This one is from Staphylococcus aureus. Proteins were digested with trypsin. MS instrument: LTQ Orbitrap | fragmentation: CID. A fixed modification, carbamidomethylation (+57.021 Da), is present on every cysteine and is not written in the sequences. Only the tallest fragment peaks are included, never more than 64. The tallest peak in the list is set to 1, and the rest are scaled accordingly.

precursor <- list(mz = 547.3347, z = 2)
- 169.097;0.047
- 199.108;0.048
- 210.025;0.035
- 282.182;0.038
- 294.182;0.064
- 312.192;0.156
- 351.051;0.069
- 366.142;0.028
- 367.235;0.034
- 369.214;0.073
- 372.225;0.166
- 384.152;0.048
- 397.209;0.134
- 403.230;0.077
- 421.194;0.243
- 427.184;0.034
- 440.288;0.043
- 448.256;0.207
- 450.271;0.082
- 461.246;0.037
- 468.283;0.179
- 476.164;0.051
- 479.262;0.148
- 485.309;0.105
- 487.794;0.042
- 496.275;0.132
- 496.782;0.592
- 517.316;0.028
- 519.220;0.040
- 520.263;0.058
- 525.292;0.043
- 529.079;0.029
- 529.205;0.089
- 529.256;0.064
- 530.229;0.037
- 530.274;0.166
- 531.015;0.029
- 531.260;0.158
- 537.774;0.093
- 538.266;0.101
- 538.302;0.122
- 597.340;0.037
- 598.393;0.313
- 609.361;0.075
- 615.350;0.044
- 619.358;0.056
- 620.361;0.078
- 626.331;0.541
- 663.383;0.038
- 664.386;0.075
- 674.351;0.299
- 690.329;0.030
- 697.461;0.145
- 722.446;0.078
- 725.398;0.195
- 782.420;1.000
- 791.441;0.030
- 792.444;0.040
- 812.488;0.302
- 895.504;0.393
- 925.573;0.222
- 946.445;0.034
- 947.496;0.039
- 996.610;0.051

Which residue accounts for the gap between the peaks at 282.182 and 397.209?
Delta = 115.027; match: aspartate (D) (residue mass 115.027).

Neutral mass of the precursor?
Computed: 1092.655 Da. Method: (m/z − 1.00728) × 2.

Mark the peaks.
y6: 598.393
y8: 812.488
y9: 925.573
y5-NH3: 468.283
y4: 372.225
y7: 697.461
b4: 397.209
b5: 496.275
y5: 485.309
b7: 722.446
b6: 609.361
a4: 369.214
y10: 996.610
b2: 169.097
b3: 282.182

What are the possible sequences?
PAIDVIIPGAK (prob. 0.99)

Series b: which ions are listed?
b2, b3, b4, b5, b6 and b7.